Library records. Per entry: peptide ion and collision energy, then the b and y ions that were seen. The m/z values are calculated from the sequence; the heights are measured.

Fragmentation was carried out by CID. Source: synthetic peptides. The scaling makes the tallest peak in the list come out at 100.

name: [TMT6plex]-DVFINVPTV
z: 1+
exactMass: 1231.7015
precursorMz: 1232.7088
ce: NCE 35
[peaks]
444.266 (int. 3) [b2]
591.334 (int. 9) [b3]
704.418 (int. 12) [b4]
818.461 (int. 45) [b5]
917.529 (int. 100) [b6]
1014.582 (int. 1) [b7]
1115.630 (int. 3) [b8]

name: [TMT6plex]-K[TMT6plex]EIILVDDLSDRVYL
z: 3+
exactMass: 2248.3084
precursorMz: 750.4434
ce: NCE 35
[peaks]
294.218 (int. 3) [b1 2+]
295.165 (int. 3) [y2]
358.739 (int. 53) [b2 2+]
415.281 (int. 48) [b3 2+]
471.823 (int. 65) [b4 2+]
528.365 (int. 44) [b5 2+]
550.335 (int. 22) [y4]
577.899 (int. 33) [b6 2+]
587.428 (int. 3) [b1]
635.413 (int. 39) [b7 2+]
665.362 (int. 4) [y5]
692.926 (int. 100) [b8 2+]
716.471 (int. 5) [b2]
752.394 (int. 1) [y6]
792.984 (int. 5) [b10 2+]
829.555 (int. 5) [b3]
850.498 (int. 26) [b11 2+]
865.478 (int. 36) [y7]
928.548 (int. 8) [b12 2+]
942.639 (int. 6) [b4]
978.083 (int. 25) [b13 2+]
980.505 (int. 26) [y8]
1055.723 (int. 4) [b5]
1059.614 (int. 7) [b14 2+]
1095.532 (int. 26) [y9]
1154.791 (int. 1) [b6]
1194.600 (int. 18) [y10]
1307.684 (int. 12) [y11]
1420.768 (int. 6) [y12]
1533.852 (int. 2) [y13]

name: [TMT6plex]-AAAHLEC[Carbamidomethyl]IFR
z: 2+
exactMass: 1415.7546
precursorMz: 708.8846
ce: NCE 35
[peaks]
301.207 (int. 52) [b1]
322.187 (int. 7) [y2]
347.216 (int. 16) [b5 2+]
372.244 (int. 62) [b2]
411.737 (int. 44) [b6 2+]
435.271 (int. 6) [y3]
443.282 (int. 77) [b3]
487.747 (int. 9) [y7 2+]
491.753 (int. 100) [b7 2+]
523.266 (int. 2) [y8 2+]
548.295 (int. 26) [b8 2+]
558.785 (int. 8) [y9 2+]
580.340 (int. 69) [b4]
595.302 (int. 93) [y4]
621.829 (int. 18) [b9 2+]
693.424 (int. 41) [b5]
724.345 (int. 38) [y5]
822.467 (int. 79) [b6]
837.429 (int. 52) [y6]
974.488 (int. 86) [y7]
982.498 (int. 14) [b7]
1045.525 (int. 65) [y8]
1095.582 (int. 16) [b8]
1116.562 (int. 67) [y9]
1242.650 (int. 32) [b9]

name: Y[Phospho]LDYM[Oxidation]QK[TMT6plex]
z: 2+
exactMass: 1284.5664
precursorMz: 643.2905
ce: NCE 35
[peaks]
357.121 (int. 36) [b2]
376.276 (int. 50) [y1]
407.720 (int. 14) [y4 2+]
465.234 (int. 32) [y5 2+]
472.148 (int. 17) [b3]
504.334 (int. 56) [y2]
521.776 (int. 7) [y6 2+]
635.211 (int. 100) [b4]
651.370 (int. 38) [y3]
782.247 (int. 31) [b5]
814.433 (int. 31) [y4]
910.305 (int. 25) [b6]
929.460 (int. 39) [y5]

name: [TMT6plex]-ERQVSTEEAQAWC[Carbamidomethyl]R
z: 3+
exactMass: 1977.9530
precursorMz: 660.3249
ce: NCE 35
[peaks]
258.161 (int. 8) [b2 2+]
322.190 (int. 8) [b3 2+]
335.150 (int. 8) [y2]
359.213 (int. 6) [b1]
371.724 (int. 3) [b4 2+]
415.240 (int. 7) [b5 2+]
465.764 (int. 13) [b6 2+]
515.314 (int. 8) [b2]
521.229 (int. 32) [y3]
530.285 (int. 72) [b7 2+]
575.751 (int. 3) [y9 2+]
592.266 (int. 44) [y4]
594.807 (int. 100) [b8 2+]
630.325 (int. 63) [b9 2+]
643.372 (int. 3) [b3]
694.354 (int. 95) [b10 2+]
720.325 (int. 38) [y5]
729.873 (int. 96) [b11 2+]
742.441 (int. 4) [b4]
791.362 (int. 59) [y6]
810.881 (int. 19) [y13 2+]
822.913 (int. 12) [b12 2+]
829.473 (int. 4) [b5]
902.928 (int. 22) [b13 2+]
920.404 (int. 36) [y7]
930.521 (int. 2) [b6]
1049.447 (int. 12) [y8]
1059.563 (int. 5) [b7]
1150.495 (int. 6) [y9]
1188.606 (int. 4) [b8]
1237.527 (int. 5) [y10]
1259.643 (int. 5) [b9]
1336.595 (int. 3) [y11]
1387.702 (int. 1) [b10]
1458.739 (int. 2) [b11]
1464.654 (int. 2) [y12]

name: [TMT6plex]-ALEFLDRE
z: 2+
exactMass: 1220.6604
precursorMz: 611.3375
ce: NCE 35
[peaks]
301.207 (int. 15) [b1]
304.162 (int. 65) [y2]
414.291 (int. 12) [b2]
419.188 (int. 3) [y3]
532.273 (int. 13) [y4]
537.811 (int. 54) [b7 2+]
543.334 (int. 50) [b3]
679.341 (int. 37) [y5]
690.402 (int. 30) [b4]
803.486 (int. 25) [b5]
808.384 (int. 9) [y6]
918.513 (int. 100) [b6]
921.468 (int. 17) [y7]